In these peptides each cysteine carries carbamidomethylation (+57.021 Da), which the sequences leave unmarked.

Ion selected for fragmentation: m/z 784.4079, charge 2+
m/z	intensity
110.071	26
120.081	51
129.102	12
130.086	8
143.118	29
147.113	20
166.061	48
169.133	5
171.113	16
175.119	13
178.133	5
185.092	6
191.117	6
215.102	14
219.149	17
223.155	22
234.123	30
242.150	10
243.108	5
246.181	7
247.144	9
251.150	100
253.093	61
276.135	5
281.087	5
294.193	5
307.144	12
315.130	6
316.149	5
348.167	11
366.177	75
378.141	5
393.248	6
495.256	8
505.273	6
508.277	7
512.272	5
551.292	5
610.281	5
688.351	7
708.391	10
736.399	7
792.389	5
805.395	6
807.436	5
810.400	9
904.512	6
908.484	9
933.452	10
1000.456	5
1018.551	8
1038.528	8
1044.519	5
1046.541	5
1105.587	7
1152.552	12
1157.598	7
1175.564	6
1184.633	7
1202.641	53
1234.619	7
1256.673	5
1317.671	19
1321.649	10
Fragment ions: b2 251.150; b3 366.177; int. HD 253.093; y12 1202.641; immonium F 120.081; immonium H 110.071; a2 223.155; y1 147.113; y13 1317.671; int. FV-CO 219.149; y1-H2O 129.102; b3-H2O 348.167; y6 708.391; int. FV 247.144; y1-NH3 130.086; int. PSGGPV 495.256; y10 1018.551; y2 246.181; y11 1105.587; y12-H2O 1184.633; y4 508.277; y3 393.248; int. PS 185.092; b12 1175.564; y8 904.512; int. SLD 316.149; int. PVSLD 512.272
Peptide: IHDPSGGPVSLDFVK [secure, 99%]
PTMs: none
Calculated monoisotopic mass: 1566.8042 Da
Observed mass: 1566.801 Da

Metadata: The biological material was derived from Homo sapiens. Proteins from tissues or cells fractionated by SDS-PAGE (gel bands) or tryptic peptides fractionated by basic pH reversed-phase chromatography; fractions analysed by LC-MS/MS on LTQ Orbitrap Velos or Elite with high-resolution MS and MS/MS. The sample: clinical group: histologically normal; time: adult; material: liver; extract: basic reversed-phase peptide fractionation; method: basic reversed-phase fractionation, LTQ Orbitrap Elite; fraction: 16. Fragmentation by HCD.